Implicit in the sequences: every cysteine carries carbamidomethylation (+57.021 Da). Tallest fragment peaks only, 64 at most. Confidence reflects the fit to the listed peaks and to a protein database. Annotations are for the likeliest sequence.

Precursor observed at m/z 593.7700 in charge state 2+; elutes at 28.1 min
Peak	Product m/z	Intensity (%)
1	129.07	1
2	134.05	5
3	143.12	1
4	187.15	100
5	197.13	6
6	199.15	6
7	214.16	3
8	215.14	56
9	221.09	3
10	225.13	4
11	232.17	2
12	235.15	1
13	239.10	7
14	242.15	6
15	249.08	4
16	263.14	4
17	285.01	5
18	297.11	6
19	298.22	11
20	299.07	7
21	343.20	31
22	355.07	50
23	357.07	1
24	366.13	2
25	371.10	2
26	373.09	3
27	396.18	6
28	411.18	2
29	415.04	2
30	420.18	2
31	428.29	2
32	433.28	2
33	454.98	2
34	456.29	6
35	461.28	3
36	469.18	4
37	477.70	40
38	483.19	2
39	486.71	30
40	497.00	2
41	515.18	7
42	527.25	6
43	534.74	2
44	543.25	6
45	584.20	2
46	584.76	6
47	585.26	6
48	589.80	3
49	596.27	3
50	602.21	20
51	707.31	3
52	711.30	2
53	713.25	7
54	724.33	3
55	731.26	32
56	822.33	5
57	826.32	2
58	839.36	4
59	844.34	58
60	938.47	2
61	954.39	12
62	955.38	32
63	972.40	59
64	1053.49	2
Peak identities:
y(1): 134.05
y(2): 249.08
y(4): 515.18
y(5): 602.21
y(6): 731.26
y(6)^2: 366.13
y(7): 844.34
y(8): 972.40
y(8)^2: 486.71
y(9)^2: 543.25
b(2): 215.14
b(3): 343.20
b(4): 456.29
b(8): 938.47
b(9)^2: 527.25
y(5)-H2O: 584.20
y(6)-H2O: 713.25
y(7)-H2O: 826.32
y(8)-H2O: 954.39
y(8)-NH3: 955.38
y(8)-H2O^2: 477.70
y(9)-NH3^2: 534.74
b(2)-H2O: 197.13
a(2): 187.15
a(4): 428.29
precursor-H2O^2: 584.76
precursor-NH3^2: 585.26
int. LQ-CO: 214.16
int. LQ: 242.15
int. ESHE: 483.19
Proposed peptide: TLQIESHEDD (confidence 0.99)
Modified residues: none; Molecular formula: C48H75N13O22; Theoretical neutral mass: 1185.5150 Da; Species: Homo sapiens; Neutral mass: 1185.525 Da; Stretches of unproven order: H7-E8

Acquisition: Sample species: Homo sapiens. The experiment used HCD for fragmentation.